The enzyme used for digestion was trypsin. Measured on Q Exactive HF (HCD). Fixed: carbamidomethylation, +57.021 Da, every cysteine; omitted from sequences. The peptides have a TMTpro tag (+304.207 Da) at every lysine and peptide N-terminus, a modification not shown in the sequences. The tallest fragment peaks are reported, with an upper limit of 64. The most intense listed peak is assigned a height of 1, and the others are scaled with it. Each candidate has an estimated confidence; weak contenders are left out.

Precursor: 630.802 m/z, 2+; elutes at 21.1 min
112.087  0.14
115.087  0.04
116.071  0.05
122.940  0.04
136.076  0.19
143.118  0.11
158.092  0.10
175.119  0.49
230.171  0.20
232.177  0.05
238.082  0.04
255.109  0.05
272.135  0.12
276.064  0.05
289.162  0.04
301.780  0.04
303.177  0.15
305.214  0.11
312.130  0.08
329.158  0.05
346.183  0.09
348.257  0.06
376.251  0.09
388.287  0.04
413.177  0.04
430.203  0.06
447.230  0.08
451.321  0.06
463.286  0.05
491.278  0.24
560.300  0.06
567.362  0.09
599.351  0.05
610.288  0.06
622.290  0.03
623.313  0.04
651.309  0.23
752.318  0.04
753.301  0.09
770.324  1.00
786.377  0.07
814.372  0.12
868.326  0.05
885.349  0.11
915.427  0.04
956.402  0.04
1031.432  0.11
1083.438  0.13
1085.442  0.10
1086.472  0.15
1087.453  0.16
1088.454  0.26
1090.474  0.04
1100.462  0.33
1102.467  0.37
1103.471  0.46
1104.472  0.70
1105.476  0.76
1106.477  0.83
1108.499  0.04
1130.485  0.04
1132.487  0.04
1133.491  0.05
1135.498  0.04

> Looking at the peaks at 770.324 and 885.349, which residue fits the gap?
The residue matching the gap of 115.025 is aspartate (D), residue mass 115.027.

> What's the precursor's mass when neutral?
Evaluating 2 × (m/z − 1.00728) gives 1259.589 Da.

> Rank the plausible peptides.
ADCYTGNR
Confidence: 99%

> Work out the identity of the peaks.
mz,ion
175.119,y1
289.162,y2
346.183,y3
447.230,y4
610.288,y5
770.324,y6
885.349,y7
376.251,b1
491.278,b2
651.309,b3
814.372,b4
915.427,b5
158.092,y1-NH3
272.135,y2-NH3
329.158,y3-NH3
430.203,y4-NH3
752.318,y6-H2O
753.301,y6-NH3
868.326,y7-NH3
348.257,a1
463.286,a2
623.313,a3
786.377,a4
622.290,precursor-NH3++
112.087,imm. R-NH3
136.076,imm. Y
305.214,whole tag

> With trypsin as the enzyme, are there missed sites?
No missed sites.

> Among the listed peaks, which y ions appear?
y1, y2, y3, y4, y5, y6 and y7.